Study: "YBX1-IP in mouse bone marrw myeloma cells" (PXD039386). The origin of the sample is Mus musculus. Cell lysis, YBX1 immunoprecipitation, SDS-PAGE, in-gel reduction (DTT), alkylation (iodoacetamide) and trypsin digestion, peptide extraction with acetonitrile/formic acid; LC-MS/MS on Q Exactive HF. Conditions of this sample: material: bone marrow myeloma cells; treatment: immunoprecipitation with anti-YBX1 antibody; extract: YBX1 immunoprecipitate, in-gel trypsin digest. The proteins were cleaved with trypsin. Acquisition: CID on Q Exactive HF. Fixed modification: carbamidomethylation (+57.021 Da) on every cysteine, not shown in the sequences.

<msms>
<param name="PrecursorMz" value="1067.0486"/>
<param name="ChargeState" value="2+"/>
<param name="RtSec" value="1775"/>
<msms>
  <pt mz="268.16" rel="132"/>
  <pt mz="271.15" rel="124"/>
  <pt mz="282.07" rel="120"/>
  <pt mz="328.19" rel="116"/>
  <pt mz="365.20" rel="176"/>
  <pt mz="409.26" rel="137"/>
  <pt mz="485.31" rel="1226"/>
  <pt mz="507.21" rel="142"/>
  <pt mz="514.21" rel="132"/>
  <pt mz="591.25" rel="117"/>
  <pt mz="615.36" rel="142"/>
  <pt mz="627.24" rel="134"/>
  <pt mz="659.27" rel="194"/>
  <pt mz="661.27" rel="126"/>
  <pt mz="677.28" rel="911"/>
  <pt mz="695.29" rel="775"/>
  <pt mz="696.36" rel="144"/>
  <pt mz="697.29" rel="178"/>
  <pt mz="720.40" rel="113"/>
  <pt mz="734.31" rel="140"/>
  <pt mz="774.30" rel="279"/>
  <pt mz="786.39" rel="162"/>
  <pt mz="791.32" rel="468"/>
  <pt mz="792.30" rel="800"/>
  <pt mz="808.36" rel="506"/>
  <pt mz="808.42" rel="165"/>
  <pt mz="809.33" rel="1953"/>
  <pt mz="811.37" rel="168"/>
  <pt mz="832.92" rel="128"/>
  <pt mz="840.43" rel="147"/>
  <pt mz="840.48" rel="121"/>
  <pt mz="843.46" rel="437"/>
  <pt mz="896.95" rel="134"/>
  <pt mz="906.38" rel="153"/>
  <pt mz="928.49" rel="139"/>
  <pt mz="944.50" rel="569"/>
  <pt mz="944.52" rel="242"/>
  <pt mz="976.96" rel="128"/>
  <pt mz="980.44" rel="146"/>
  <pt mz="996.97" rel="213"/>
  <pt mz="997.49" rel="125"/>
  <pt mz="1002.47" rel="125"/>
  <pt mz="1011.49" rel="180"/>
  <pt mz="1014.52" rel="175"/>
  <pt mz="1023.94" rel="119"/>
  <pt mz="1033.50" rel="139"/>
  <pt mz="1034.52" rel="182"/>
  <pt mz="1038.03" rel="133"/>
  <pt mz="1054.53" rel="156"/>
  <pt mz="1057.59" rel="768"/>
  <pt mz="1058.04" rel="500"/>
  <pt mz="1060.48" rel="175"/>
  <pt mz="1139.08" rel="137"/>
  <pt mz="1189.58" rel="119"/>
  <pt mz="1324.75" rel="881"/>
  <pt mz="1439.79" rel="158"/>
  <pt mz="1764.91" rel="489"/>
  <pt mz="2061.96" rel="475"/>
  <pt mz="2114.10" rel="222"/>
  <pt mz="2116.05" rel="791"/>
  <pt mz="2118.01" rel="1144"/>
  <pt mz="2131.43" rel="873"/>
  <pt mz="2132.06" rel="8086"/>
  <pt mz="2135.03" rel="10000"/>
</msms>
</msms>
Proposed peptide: LDDTSYNPGLLTTQEPAIGK
P(correct): 90%
Mods: none
Chemical formula: C93H149N23O34
Explained intensity: 26%
Source protein: Junctional cadherin 5-associated protein (Jcad, Q5DTX6)
Protein's organism: Mus musculus
Annotated peaks:
ion	m/z
PGL internal	268.16
y5	485.31
b5-H2O	514.21
b6-H2O	677.28
b6	695.29
b7-H2O	791.32
b7-NH3	792.30
b7	809.33
y8	843.46
b8	906.38
y9	944.50
y10	1057.59
precursor-H2O²⁺	1058.04
b11	1189.58
y13	1324.75